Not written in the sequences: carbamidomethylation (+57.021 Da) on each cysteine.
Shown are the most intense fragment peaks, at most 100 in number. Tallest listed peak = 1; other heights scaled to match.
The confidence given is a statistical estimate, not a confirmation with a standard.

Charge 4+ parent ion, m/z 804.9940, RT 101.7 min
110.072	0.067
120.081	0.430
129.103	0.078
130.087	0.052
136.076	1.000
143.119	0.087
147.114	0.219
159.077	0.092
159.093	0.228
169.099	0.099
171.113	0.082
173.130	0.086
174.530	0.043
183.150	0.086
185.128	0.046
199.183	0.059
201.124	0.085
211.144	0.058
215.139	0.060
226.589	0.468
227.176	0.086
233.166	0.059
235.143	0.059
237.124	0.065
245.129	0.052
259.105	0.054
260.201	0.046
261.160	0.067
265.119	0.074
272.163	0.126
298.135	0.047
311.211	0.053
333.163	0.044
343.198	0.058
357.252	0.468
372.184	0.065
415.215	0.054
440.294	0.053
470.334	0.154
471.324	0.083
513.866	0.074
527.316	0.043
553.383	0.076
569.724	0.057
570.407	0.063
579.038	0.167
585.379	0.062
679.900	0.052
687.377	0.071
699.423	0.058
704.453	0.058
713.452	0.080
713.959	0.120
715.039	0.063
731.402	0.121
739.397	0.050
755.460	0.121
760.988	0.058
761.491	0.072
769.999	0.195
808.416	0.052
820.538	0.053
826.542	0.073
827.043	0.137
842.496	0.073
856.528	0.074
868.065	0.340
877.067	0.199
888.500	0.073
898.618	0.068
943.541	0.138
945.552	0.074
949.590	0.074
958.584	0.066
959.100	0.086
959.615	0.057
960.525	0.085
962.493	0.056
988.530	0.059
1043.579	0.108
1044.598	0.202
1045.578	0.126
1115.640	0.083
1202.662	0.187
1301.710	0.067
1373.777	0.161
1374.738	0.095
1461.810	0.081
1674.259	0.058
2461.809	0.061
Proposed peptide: RGLLLKFLILGGGSLLTYVSATSTGEVLPIK [fairly high, 90%]
Modified residues: none | Mass error: +17.8 ppm | Intensity explained: 62% | Source protein: Photosystem I reaction center subunit VI-1, chloroplastic (PSAH1, Q9SUI7) | Position in protein: 100-130 | Stretches of unproven order: R1-L4, K6-L8, I9-S14, G25-V27
Annotated peaks:
F immonium: 120.08
y1-H2O: 129.10
y1-NH3: 130.09
Y immonium: 136.08
internal-GL-CO: 143.12
y1: 147.11
internal-SA: 159.08
internal-GL: 171.11
internal-SL-CO: 173.13
internal-LP-CO: 183.15
internal-LL-CO: 199.18
internal-SL: 201.12
internal-LP: 211.14
internal-LT: 215.14
internal-LL: 227.18
internal-FL-CO: 233.17
internal-TY-CO: 237.12
internal-GGGS: 259.11
y2: 260.20
internal-FL: 261.16
internal-TY: 265.12
y3: 357.25
b4: 440.29
y4: 470.33
b8^2+: 471.32
b5: 553.38
b14-H2O^2+: 704.45
b14^2+: 713.45
b14^2+ 13C: 713.96
y7: 755.46
b15-H2O^2+: 760.99
b15-NH3^2+: 761.49
b15^2+: 770.00
b16^2+: 826.54
b16^2+ 13C: 827.04
y8: 856.53
b17-H2O^2+: 868.07
b17^2+: 877.07
y9: 943.54
b18-H2O^2+: 949.59
b18^2+: 958.58
y20-NH3^2+: 988.53
y10: 1044.60
y11: 1115.64
y12: 1202.66
y13: 1301.71

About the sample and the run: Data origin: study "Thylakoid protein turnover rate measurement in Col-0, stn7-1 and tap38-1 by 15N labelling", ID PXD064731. The sample derives from Arabidopsis thaliana. Conditions of this sample: strain: Col-0; genotype: wild type; treatment: 15N metabolic labelling. Proteins were digested with trypsin. Instrument: Orbitrap Exploris 240, HCD.